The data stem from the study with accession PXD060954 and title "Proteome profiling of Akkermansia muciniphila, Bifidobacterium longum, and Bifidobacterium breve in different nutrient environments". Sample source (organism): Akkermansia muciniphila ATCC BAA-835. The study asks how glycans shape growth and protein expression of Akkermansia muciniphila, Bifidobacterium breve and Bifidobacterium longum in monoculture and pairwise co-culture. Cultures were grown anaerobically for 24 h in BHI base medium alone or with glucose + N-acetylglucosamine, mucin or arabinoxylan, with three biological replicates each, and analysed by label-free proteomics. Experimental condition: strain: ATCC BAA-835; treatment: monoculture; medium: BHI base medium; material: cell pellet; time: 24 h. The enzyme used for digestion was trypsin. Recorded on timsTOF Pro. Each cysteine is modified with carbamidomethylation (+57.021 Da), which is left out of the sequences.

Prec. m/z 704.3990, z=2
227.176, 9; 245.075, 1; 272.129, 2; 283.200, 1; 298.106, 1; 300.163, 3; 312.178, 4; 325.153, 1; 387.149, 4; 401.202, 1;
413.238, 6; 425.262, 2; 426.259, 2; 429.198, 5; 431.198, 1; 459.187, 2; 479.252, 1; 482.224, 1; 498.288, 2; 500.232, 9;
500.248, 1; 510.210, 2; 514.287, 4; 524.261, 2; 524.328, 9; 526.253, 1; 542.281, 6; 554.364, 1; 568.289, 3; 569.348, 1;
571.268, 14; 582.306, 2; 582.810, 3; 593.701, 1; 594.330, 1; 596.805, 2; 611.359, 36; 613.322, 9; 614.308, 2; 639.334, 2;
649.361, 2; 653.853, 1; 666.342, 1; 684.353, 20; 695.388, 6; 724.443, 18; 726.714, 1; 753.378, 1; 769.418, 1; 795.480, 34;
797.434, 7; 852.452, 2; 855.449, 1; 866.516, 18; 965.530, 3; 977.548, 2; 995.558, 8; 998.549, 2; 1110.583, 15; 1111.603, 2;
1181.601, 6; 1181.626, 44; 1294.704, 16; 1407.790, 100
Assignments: 312.178 y2 | 425.262 y3 | 524.328 y4 | 611.359 y5 | 724.443 y6 | 795.480 y7 | 866.516 y8 | 995.558 y9 | 498.288 y9++ | 1110.583 y10 | 1181.626 y11 | 1294.704 y12 | 227.176 b2 | 413.238 b4 | 542.281 b5 | 613.322 b6 | 684.353 b7 | 797.434 b8 | 594.330 y5-NH3 | 977.548 y9-H2O | 582.306 y11-H2O++ | 666.342 b7-H2O | 965.530 b10-H2O | 514.287 a5 | 695.388 precursor-H2O++ | 1407.790 precursor | 245.075 DE internal | 387.149 ADEA internal | 429.198 IADE internal | 582.810 y11-H2O++ M+1
Suggested sequence: LIADEAALSVIHR, high, 99%
Theoretical neutral mass: 1406.7882 Da; Precursor error: -3.3 ppm; Explained intensity: 83%; Cleavages seen: 11 of 12; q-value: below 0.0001; Source protein: Extracellular solute-binding protein family 5 (Amuc_1853, B2UN56); Taxon: Akkermansia muciniphila; Precursor neutral mass: 1406.783 Da; Residues whose order the peaks leave open: H12-R13